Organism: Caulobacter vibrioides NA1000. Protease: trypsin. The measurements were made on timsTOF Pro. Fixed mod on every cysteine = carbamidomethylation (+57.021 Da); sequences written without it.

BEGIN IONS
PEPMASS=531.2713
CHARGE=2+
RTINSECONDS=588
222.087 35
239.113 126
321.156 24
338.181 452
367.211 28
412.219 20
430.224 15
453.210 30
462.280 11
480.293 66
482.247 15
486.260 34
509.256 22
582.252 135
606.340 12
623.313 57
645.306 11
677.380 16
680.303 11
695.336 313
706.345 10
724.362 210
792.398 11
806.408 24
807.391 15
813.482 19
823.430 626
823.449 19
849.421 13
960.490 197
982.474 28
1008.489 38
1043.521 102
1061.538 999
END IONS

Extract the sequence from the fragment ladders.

The 2+ precursor at m/z 531.2713 corresponds to a neutral mass of 1060.528 Da.

y ladder (C-terminus first), start = water + proton (19.018):
y2 338.181: +319.163 = a gap that fits R + Y (order open)
y3 453.210: +115.029 = D
y4 582.252: +129.042 = E
y5 695.336: +113.084 = L/I
y6 823.430: +128.094 = K
y7 960.490: +137.060 = H
The gap from the last y ion to the whole peptide (MH+) is 101.05, which corresponds to T

b series | from N-terminus | start H+ (1.007):
b2 239.113: +238.106 = a gap that fits H + T (order open)
b3 367.211: +128.098 = K
b4 480.293: +113.082 = L/I
b6 724.362: +244.069 = a gap that fits D + E, or M(+15.99) + P (order open)
What remains between the final b ion and the whole peptide (MH+, less water)? 319.16 = a gap that fits R + Y (order open)

What the steps support is THKLED<gap 319.163>; they leave the rest open. Leu and Ile weigh the same, so both are written L.

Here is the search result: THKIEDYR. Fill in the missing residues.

YR accounts for the 319.163 gap (calc. 319.164).
Whole peptide: calculated 1060.530 Da, measured 1060.528.

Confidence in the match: secure
Fragment ions: 1061.538 precursor; 823.430 y6; 338.181 y2; 695.336 y5; 724.362 b6; 960.490 y7; 582.252 y4; 239.113 b2; 480.293 b4; 453.210 y3; 367.211 b3; 806.408 y6-NH3; 321.156 y2-NH3; 412.219 y6^2; 462.280 b4-H2O; 706.345 b6-H2O